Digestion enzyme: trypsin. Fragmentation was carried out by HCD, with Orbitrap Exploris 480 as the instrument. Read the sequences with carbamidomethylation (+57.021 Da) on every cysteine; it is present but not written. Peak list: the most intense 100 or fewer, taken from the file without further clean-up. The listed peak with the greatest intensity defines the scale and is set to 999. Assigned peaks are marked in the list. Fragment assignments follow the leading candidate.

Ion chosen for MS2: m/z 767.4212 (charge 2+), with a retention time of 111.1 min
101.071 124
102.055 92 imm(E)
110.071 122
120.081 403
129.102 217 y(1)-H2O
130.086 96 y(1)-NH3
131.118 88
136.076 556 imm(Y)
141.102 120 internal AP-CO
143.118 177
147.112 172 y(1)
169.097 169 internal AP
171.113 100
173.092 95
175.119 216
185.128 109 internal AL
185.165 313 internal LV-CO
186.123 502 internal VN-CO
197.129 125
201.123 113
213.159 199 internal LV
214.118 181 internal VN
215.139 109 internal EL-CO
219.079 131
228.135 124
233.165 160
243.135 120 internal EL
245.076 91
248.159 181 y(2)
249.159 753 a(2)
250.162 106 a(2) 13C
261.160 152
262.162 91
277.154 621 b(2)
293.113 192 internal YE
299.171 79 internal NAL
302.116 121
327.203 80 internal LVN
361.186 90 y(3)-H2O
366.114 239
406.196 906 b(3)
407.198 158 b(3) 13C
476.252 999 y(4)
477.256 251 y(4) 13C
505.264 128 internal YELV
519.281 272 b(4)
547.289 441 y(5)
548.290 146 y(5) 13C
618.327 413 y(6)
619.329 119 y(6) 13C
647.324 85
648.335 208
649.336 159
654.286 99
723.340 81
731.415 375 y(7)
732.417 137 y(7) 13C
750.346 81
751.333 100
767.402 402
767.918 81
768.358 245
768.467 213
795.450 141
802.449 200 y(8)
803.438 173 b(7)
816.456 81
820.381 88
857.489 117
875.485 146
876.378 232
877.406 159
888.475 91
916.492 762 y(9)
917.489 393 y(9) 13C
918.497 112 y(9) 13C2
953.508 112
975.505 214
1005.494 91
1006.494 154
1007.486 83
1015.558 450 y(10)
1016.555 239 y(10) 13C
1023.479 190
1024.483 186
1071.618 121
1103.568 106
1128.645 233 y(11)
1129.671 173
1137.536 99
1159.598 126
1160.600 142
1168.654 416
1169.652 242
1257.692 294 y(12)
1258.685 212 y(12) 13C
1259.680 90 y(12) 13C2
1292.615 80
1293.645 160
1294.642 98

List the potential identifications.
IYELVNALAAPMTK
ID confidence: near certain